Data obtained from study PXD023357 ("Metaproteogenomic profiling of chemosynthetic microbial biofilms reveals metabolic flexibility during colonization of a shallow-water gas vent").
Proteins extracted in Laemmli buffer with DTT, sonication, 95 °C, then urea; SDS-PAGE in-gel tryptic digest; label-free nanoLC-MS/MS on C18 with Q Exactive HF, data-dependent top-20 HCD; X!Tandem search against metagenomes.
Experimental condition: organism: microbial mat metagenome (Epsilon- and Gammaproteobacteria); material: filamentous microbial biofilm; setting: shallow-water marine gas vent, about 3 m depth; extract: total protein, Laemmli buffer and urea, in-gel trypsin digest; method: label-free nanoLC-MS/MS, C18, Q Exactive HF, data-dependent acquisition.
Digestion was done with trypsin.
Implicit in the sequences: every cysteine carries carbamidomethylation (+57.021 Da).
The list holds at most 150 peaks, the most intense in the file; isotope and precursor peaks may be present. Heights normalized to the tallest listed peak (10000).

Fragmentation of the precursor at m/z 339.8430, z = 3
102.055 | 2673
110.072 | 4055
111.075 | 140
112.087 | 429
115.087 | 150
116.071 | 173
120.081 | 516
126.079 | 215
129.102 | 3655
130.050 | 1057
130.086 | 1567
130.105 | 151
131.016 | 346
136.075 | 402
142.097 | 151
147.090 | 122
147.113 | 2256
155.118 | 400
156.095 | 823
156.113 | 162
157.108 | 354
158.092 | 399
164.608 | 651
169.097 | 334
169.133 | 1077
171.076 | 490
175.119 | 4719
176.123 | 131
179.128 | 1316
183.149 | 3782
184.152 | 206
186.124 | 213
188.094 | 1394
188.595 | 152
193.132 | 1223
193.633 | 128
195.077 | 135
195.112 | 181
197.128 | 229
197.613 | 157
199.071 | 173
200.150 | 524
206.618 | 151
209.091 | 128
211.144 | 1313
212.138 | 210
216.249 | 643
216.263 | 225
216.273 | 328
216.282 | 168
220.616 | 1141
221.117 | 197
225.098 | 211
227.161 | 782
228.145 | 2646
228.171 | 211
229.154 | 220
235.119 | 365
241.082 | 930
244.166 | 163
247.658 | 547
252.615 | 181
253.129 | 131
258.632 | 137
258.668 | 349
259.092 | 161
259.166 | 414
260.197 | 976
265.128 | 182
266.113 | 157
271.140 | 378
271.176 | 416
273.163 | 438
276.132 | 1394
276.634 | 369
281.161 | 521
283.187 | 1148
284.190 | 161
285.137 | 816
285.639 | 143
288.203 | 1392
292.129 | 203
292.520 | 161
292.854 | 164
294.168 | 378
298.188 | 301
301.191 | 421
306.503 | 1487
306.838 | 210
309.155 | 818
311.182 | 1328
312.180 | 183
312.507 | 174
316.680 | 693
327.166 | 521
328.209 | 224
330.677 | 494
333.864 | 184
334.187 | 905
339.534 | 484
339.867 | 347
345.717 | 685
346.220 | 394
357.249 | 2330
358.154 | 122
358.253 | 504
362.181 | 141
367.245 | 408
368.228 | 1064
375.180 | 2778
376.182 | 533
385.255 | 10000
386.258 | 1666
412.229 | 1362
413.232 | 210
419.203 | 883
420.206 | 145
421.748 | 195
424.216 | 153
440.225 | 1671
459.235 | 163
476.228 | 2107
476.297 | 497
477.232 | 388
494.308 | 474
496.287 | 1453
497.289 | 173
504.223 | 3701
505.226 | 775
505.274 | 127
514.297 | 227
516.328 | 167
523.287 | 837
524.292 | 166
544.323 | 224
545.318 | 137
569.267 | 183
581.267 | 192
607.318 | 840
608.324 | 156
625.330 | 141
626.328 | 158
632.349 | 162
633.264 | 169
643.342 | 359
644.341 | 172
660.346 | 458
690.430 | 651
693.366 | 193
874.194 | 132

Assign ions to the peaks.
175.119 [y_1 +R] | 288.203 [y_2 +L] | 385.255 [y_3 +P] | 193.132 [y_3^2] | 514.297 [y_4 +E] | 643.342 [y_5 +E] | 228.145 [b_2 +RA] | 375.180 [b_3 +M[Oxidation]] | 188.094 [b_3^2] | 504.223 [b_4 +E] | 252.615 [b_4^2] | 633.264 [b_5 +E] | 157.108 [y_1-H2O] | 158.092 [y_1-NH3] | 271.176 [y_2-NH3] | 367.245 [y_3-H2O] | 368.228 [y_3-NH3] | 496.287 [y_4-H2O] | 625.330 [y_5-H2O] | 311.182 [b_3-CH4SO] | 358.154 [b_3-NH3] | 440.225 [b_4-CH4SO] | 569.267 [b_5-CH4SO] | 200.150 [a_2] | 476.228 [a_4] | 102.055 [immonium E] | 112.087 [immonium R-NH3] | 176.123 [y_1 isotope] | 188.595 [b_3^2 isotope] | 193.633 [y_3^2 isotope] | 376.182 [b_3 isotope] | 386.258 [y_3 isotope] | 477.232 [a_4 isotope] | 497.289 [y_4-H2O isotope] | 505.226 [b_4 isotope] | 644.341 [y_5 isotope]

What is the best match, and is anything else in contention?
RAM[Oxidation]EEPLR
Probability correct: 99%
Other possibilities: nothing close

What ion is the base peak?
You are looking at y_3 at m/z 385.255, which corresponds to the last 3 residues (PLR), charge 1+.

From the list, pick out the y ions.
y1, y2, y3, y4 and y5.